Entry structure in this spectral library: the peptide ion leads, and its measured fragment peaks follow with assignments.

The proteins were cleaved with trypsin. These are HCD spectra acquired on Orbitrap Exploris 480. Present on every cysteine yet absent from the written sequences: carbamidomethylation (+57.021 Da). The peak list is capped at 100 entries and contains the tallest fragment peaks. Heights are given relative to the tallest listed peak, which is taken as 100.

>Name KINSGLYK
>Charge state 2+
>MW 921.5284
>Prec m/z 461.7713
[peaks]
#1 122.07(5)
#2 126.06(2)
#3 129.10(100) "y1-H2O"
#4 130.09(24) "y1-NH3"
#5 133.04(2)
#6 136.08(30) "imm Y"
#7 143.12(2) "int. GL-CO"
#8 147.11(50) "y1"
#9 152.73(2)
#10 157.10(2)
#11 171.11(2) "int. GL"
#12 177.99(2)
#13 183.08(2)
#14 187.14(3)
#15 192.30(2)
#16 197.13(5)
#17 197.16(15)
#18 202.08(6) "int. NS"
#19 212.14(2)
#20 213.12(2)
#21 214.19(2) "a2"
#22 215.14(4)
#23 224.18(4) "b2-H2O"
#24 228.13(2) "int. IN"
#25 230.15(11)
#26 244.13(2)
#27 248.16(39)
#28 248.18(3)
#29 258.15(4) "int. SGL"
#30 259.10(9) "int. NSG"
#31 262.14(9)
#32 266.16(3)
#33 275.21(3)
#34 290.68(5)
#35 292.17(3) "y2-H2O"
#36 298.18(8)
#37 306.16(2)
#38 310.18(25) "y2"
#39 319.19(2)
#40 321.83(2)
#41 322.17(2)
#42 333.18(3)
#43 339.20(2) "b3-NH3"
#44 344.19(4)
#45 349.21(16)
#46 355.16(2)
#47 357.98(2)
#48 372.19(12) "int. INSG"
#49 384.78(2)
#50 418.71(3)
#51 423.26(3) "y3"
#52 426.27(4)
#53 440.73(4)
#54 441.50(2)
#55 444.21(16)
#56 444.25(3)
#57 444.28(9)
#58 453.26(12) "precursor-NH3^2+"
#59 456.99(3)
#60 457.28(3)
#61 465.25(2)
#62 466.24(2)
#63 480.28(6) "y4"
#64 482.24(2)
#65 483.31(3)
#66 485.28(3)
#67 496.75(2)
#68 500.29(2) "b5"
#69 505.25(3)
#70 518.26(2)
#71 535.25(4)
#72 567.31(11) "y5"
#73 568.35(2)
#74 569.28(3)
#75 575.28(3)
#76 580.36(2)
#77 581.80(4)
#78 585.37(5) "a6"
#79 595.36(2) "b6-H2O"
#80 596.34(5) "b6-NH3"
#81 613.36(14) "b6"
#82 624.26(2)
#83 664.34(3) "y6-NH3"
#84 681.36(44) "y6"
#85 748.44(4) "a7"
#86 776.43(3) "b7"
#87 794.44(31) "y7"
#88 804.43(2)
#89 824.44(2)
#90 911.83(2)
Chance of being right: 99%

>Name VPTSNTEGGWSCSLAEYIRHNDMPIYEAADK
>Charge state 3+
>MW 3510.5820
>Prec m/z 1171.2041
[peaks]
#1 129.10(13) "y1-H2O"
#2 130.09(12) "y1-NH3"
#3 147.11(19) "y1"
#4 169.13(34) "a2"
#5 171.11(12) "int. PT-CO"
#6 181.10(8) "int. PT-H2O"
#7 197.13(30) "b2"
#8 199.11(23) "int. PT"
#9 262.14(24) "y2"
#10 268.13(13)
#11 298.18(16) "b3"
#12 333.18(24) "y3"
#13 367.20(11) "b4-H2O"
#14 385.21(10) "b4"
#15 400.18(15) "int. PTSN"
#16 404.21(34) "y4"
#17 481.24(7) "b5-H2O"
#18 483.22(9)
#19 499.25(12) "b5"
#20 501.23(6) "int. PTSNT"
#21 503.25(9) "int. PIYE"
#22 533.26(23) "y5"
#23 582.29(7) "b6-H2O"
#24 600.30(11) "b6"
#25 630.28(14) "int. PTSNTE"
#26 696.32(33) "y6"
#27 712.32(8) "b7-NH3"
#28 729.34(9) "b7"
#29 780.37(11) "y13^2+"
#30 780.87(12) "y13^2+ M+1"
#31 786.36(7) "b8"
#32 809.40(6) "y7"
#33 836.91(7) "y14^2+"
#34 843.39(6) "b9"
#35 906.46(35) "y8"
#36 918.44(12) "y15^2+"
#37 918.94(15) "y15^2+ M+1"
#38 983.46(8)
#39 1004.11(9)
#40 1005.45(9)
#41 1018.47(8) "y17^2+"
#42 1018.98(12) "y17^2+ M+1"
#43 1037.13(8)
#44 1037.49(44) "y9"
#45 1061.14(8)
#46 1066.47(9)
#47 1072.48(10)
#48 1073.14(7)
#49 1075.52(8)
#50 1106.17(8)
#51 1118.54(14) "y19^2+"
#52 1122.83(9)
#53 1132.51(21)
#54 1138.18(18) "y30^3+"
#55 1138.51(91)
#56 1159.86(8)
#57 1160.53(6)
#58 1165.53(35) "precursor-NH3^3+"
#59 1188.52(9)
#60 1191.03(7)
#61 1198.55(12) "y20^2+"
#62 1230.04(9)
#63 1238.06(16) "b22^2+"
#64 1242.07(28) "y21^2+"
#65 1254.04(7)
#66 1266.57(6) "y11"
#67 1303.58(9) "b23^2+"
#68 1319.58(15)
#69 1335.60(17)
#70 1342.09(6)
#71 1363.63(14) "y23^2+"
#72 1383.62(12) "y24-NH3^2+"
#73 1392.14(36) "y24^2+"
#74 1392.63(100) "y24^2+ M+1"
#75 1403.62(7) "y12"
#76 1409.14(8)
#77 1434.12(9)
#78 1446.63(6)
#79 1447.63(9)
#80 1456.65(20) "y25^2+"
#81 1457.15(42) "y25^2+ M+1"
#82 1505.67(8)
#83 1507.17(12) "y26^2+"
#84 1507.67(36) "y26^2+ M+1"
#85 1535.67(7)
#86 1555.20(11) "y27-H2O^2+"
#87 1555.68(17) "y27-NH3^2+"
#88 1564.20(9) "y27^2+"
#89 1564.70(20) "y27^2+ M+1"
#90 1577.70(7)
#91 1591.21(7)
#92 1599.19(7) "y28-NH3^2+"
#93 1599.71(8)
#94 1607.72(10) "y28^2+"
#95 1608.21(41)
#96 1634.73(7)
#97 1649.74(8)
#98 1658.24(12) "y29^2+"
#99 1658.74(43) "y29^2+ M+1"
#100 1684.25(6)
Chance of being right: 99%

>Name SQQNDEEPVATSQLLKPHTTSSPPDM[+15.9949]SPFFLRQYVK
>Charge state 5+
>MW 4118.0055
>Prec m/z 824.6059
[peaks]
#1 129.10(25) "y1-H2O"
#2 130.09(8) "y1-NH3"
#3 147.11(22) "y1"
#4 169.13(30)
#5 181.06(36)
#6 197.13(16)
#7 198.09(11) "b2-H2O"
#8 199.07(13) "b2-NH3"
#9 216.10(100) "b2"
#10 230.08(14)
#11 240.10(7)
#12 243.11(10)
#13 245.08(12)
#14 259.09(13)
#15 268.17(13) "int. PVA"
#16 327.13(8) "b3-NH3"
#17 341.11(22) "int. NDE-H2O"
#18 344.16(17) "b3"
#19 359.12(16) "int. NDE"
#20 374.12(8) "int. DEE"
#21 430.23(8) "int. TSQL"
#22 435.11(9)
#23 470.15(17)
#24 488.16(10) "int. NDEE"
#25 573.23(9) "b5"
#26 580.97(14) "y14^3+"
#27 581.30(18) "y14^3+ M+1"
#28 598.21(12)
#29 599.20(12)
#30 599.34(16) "y9^2+"
#31 616.22(9)
#32 716.37(23) "y11^2+"
#33 731.13(8)
#34 752.14(10)
#35 752.39(9)
#36 773.90(9)
#37 774.15(10)
#38 774.40(19)
#39 778.72(8)
#40 784.39(14) "y20^3+"
#41 784.72(24) "y20^3+ M+1"
#42 807.18(18)
#43 814.29(14) "b7-NH3"
#44 818.42(13)
#45 818.68(20)
#46 821.42(8)
#47 822.42(9) "y13^2+"
#48 822.93(43)
#49 827.09(11) "y21^3+"
#50 831.31(25) "b7"
#51 838.94(19) "y14-CH4SO^2+"
#52 850.94(19)
#53 851.20(14)
#54 864.78(11) "y22^3+"
#55 865.46(17)
#56 870.94(56) "y14^2+"
#57 881.48(8)
#58 883.20(8)
#59 902.47(10) "y23^3+"
#60 914.46(14) "y15^2+"
#61 916.47(10)
#62 916.71(8)
#63 939.82(10)
#64 940.72(9)
#65 944.97(10)
#66 945.17(11) "y24^3+"
#67 945.49(15)
#68 958.48(16)
#69 968.48(15)
#70 972.24(11)
#71 972.48(25)
#72 972.73(56)
#73 974.17(29) "y25^3+"
#74 976.99(13)
#75 977.24(8)
#76 1007.86(37) "y26^3+"
#77 1009.00(14)
#78 1010.53(17)
#79 1025.53(10)
#80 1031.53(39) "y27^3+"
#81 1031.87(93) "y27^3+ M+1"
#82 1059.53(14)
#83 1064.89(15)
#84 1075.91(12)
#85 1085.57(8)
#86 1090.90(13)
#87 1096.91(45) "y29^3+"
#88 1128.06(8)
#89 1134.25(9)
#90 1140.24(8)
#91 1144.09(11) "y20-CH4SO^2+"
#92 1167.08(8) "y20-H2O^2+"
#93 1167.57(14) "y20-NH3^2+"
#94 1176.08(47) "y20^2+"
#95 1197.68(16) "y9"
#96 1240.13(10) "y21^2+"
#97 1240.63(16) "y21^2+ M+1"
#98 1296.66(8) "y22^2+"
#99 1353.72(9)
#100 1547.81(8)
Chance of being right: 99%

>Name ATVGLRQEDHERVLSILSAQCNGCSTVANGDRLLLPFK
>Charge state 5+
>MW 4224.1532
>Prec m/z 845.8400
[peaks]
#1 129.10(10) "y1-H2O"
#2 130.09(7) "y1-NH3"
#3 131.08(10) "int. SA-CO"
#4 133.04(27) "imm C(cam)"
#5 136.08(5)
#6 147.11(18) "y1"
#7 159.08(14) "int. SA"
#8 159.09(5)
#9 200.10(9) "int. AQ"
#10 217.13(8) "int. PF-CO"
#11 245.13(8) "int. PF"
#12 275.08(7) "int. CN"
#13 287.13(6) "int. SAQ"
#14 294.18(8) "y2"
#15 332.10(9) "int. CNG"
#16 373.22(6) "y3-H2O"
#17 391.23(93) "y3"
#18 443.14(6)
#19 504.32(14) "y4"
#20 564.63(14) "b15^3+"
#21 593.00(5)
#22 593.33(8)
#23 596.32(7)
#24 596.66(10)
#25 602.33(17) "b16^3+"
#26 622.36(17) "y11^2+"
#27 640.02(20) "b17^3+"
#28 663.03(63)
#29 669.04(17) "b18^3+"
#30 671.90(11) "y12^2+"
#31 674.67(8) "y18^3+"
#32 677.71(5)
#33 686.71(20)
#34 698.72(5)
#35 711.35(7)
#36 711.68(18)
#37 717.69(5)
#38 722.42(21) "y13^2+"
#39 735.41(7)
#40 736.07(5)
#41 746.39(4) "b13^2+"
#42 758.74(5)
#43 765.94(51) "y14^2+"
#44 788.74(6) "b21^3+"
#45 789.08(11) "b21^3+ M+1"
#46 802.93(9) "b14^2+"
#47 817.45(5)
#48 834.68(6)
#49 834.93(6)
#50 837.44(21) "b15-H2O^2+"
#51 840.42(8)
#52 874.46(49) "y16^2+"
#53 886.59(7) "y7"
#54 888.99(23)
#55 893.98(5) "b16-H2O^2+"
#56 894.48(8) "b16-H2O^2+ M+1"
#57 902.99(100) "b16^2+"
#58 922.97(14) "y17-NH3^2+"
#59 931.48(52) "y17^2+"
#60 936.97(7)
#61 945.53(14)
#62 959.53(77) "b17^2+"
#63 970.49(24) "b9"
#64 989.05(6)
#65 990.04(5)
#66 994.04(61) "b18-H2O^2+"
#67 1003.05(51) "b18^2+"
#68 1011.50(59) "y18^2+"
#69 1024.57(30)
#70 1029.56(7) "b19-H2O^2+"
#71 1038.56(69) "b19^2+"
#72 1058.51(8)
#73 1058.64(5) "y9"
#74 1067.02(23) "y19-NH3^2+"
#75 1075.53(15) "y19^2+"
#76 1088.60(11)
#77 1093.58(5) "b20-H2O^2+"
#78 1102.59(60) "b20^2+"
#79 1111.05(5) "y20^2+"
#80 1112.05(5)
#81 1137.10(10)
#82 1140.63(12)
#83 1146.04(8) "y21-NH3^2+"
#84 1154.56(7) "y21^2+"
#85 1183.10(8)
#86 1243.72(15) "y11"
#87 1268.63(6)
#88 1300.67(6)
#89 1342.79(4) "y12"
#90 1357.69(12)
#91 1471.73(10)
#92 1631.76(11)
Chance of being right: 99%